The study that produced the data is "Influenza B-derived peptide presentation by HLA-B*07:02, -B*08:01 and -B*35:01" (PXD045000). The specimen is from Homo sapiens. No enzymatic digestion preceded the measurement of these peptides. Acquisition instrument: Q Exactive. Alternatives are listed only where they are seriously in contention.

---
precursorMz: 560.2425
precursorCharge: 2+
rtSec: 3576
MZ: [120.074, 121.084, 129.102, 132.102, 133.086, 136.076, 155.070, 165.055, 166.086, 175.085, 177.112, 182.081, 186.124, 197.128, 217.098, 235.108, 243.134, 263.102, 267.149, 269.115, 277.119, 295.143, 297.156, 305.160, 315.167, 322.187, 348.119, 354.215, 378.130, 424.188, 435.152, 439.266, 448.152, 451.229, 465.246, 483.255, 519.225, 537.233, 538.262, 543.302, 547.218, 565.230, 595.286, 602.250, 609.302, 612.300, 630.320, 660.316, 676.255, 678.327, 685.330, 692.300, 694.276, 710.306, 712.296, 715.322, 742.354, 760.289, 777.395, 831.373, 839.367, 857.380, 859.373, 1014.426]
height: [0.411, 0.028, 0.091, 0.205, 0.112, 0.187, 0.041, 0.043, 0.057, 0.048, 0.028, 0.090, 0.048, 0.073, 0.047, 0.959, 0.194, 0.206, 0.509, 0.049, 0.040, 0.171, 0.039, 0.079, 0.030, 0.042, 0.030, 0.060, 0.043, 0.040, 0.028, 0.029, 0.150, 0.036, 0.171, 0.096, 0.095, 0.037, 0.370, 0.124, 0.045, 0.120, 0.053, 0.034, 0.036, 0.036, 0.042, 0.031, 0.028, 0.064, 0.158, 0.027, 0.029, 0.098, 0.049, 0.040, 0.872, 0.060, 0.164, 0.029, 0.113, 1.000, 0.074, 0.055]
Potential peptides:
1) DFDGFSERF [99%]
Modifications: none
Theoretical neutral mass: 1118.4669 Da
Error: +3.2 ppm
Backbone bonds with an ion: 7 of 8
Protein's organism: Homo sapiens
Measured neutral mass: 1118.470 Da
Stretches of unproven order: D1-F2
Ions assigned: 857.380 = y(7) | 235.108 = a(2) | 742.354 = y(6) | 538.262 = y(4) | 263.102 = b(2) | 685.330 = y(5) | 839.367 = y(7)-18 | 305.160 = y(2)-17 | 166.086 = y(1) | 378.130 = b(3) | 322.187 = y(2) | 451.229 = y(3) | 435.152 = b(4)